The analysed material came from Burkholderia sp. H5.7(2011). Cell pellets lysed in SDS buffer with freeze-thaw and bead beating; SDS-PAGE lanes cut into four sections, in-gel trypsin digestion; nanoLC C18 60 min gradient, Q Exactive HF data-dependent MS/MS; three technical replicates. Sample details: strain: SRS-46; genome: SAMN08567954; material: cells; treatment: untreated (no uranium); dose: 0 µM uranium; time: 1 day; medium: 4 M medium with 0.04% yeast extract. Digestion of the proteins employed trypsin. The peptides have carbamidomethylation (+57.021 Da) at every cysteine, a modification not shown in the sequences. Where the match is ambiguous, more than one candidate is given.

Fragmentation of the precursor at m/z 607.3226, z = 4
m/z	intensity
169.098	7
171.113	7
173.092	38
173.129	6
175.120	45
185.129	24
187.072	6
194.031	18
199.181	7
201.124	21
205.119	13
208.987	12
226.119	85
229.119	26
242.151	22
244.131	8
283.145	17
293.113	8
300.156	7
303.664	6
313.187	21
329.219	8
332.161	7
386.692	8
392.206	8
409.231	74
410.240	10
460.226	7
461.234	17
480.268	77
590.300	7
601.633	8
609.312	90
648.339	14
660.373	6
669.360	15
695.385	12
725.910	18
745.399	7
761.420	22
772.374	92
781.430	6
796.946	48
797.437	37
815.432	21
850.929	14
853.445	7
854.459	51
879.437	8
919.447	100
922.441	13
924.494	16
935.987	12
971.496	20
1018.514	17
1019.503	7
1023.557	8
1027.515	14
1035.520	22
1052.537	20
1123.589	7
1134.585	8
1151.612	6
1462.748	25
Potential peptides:
  ATALQALASHPYALVFYEAPHR [99%]
Formula: C113H168N30O30; Monoisotopic mass: 2425.2543 Da; Precursor mass error: +2.9 ppm; Explained intensity: 59%; Backbone bonds with an ion: 14 of 21; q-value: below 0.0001; Source protein: Ribosomal RNA small subunit methyltransferase I (rsmI, A0AA89CKX2); Location: 157-178; Precursor neutral mass: 2425.261 Da
Interpreted peaks:
  169.098 internal AP
  173.092 b2+
  175.120 y1+
  185.129 internal AL
  205.119 y3++
  226.119 b3-H2O+
  242.151 internal LQ
  244.131 b3+
  293.113 internal YE
  313.187 internal ALQ
  332.161 internal PYA
  386.692 y6++
  392.206 y3-NH3+
  409.231 y3+
  460.226 y7++
  480.268 y4+
  609.312 y5+
  648.339 b13++
  772.374 y6+
  879.437 y15++
  919.447 y7+
  935.987 y16++
  971.496 y17++
  1018.514 y8+
  1462.748 y12+